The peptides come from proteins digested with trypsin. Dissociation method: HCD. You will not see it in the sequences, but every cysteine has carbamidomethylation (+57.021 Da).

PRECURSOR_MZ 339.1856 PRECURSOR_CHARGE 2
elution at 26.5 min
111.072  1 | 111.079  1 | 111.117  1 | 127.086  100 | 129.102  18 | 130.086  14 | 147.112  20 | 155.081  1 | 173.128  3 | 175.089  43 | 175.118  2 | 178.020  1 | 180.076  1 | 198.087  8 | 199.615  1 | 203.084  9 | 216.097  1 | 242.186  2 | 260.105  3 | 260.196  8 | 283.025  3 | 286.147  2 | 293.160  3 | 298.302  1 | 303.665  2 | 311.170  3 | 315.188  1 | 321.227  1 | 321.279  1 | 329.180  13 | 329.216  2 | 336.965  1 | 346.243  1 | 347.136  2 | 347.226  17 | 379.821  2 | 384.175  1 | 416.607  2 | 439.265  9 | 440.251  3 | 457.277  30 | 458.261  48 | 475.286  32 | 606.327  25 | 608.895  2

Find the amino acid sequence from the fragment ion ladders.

The uncharged mass of the precursor at m/z 339.1856 (2+) is 676.357 Da.

We read the y series from the C-terminus, starting from water plus a proton (19.018):
y1 147.112: +128.094 = K
y2 260.196: +113.084 = L/I
y3 347.226: +87.030 = S
y4 475.286: +128.060 = Q
y5 606.327: +131.041 = M
From the last y ion to the whole peptide (MH+): 71.04 = A

The match is the peptide AMQSLK. Its calculated mass is 676.358 Da. The masses do not tell L from I, so that choice is not read from the ladders.

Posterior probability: 99%
Explained peaks:
* 147.112 = y1+ +K
* 260.196 = y2+ +L
* 347.226 = y3+ +S
* 475.286 = y4+ +Q
* 606.327 = y5+ +M
* 303.665 = y5++
* 203.084 = b2+ +AM
* 129.102 = y1-H2O+
* 130.086 = y1-NH3+
* 242.186 = y2-H2O+
* 329.216 = y3-H2O+
* 457.277 = y4-H2O+
* 458.261 = y4-NH3+
* 175.089 = a2+
* 198.087 = int QS-H2O
* 216.097 = int QS
* 260.105 = int MQ
* 311.170 = int QSL-H2O
* 329.180 = int QSL
* 347.136 = int MQS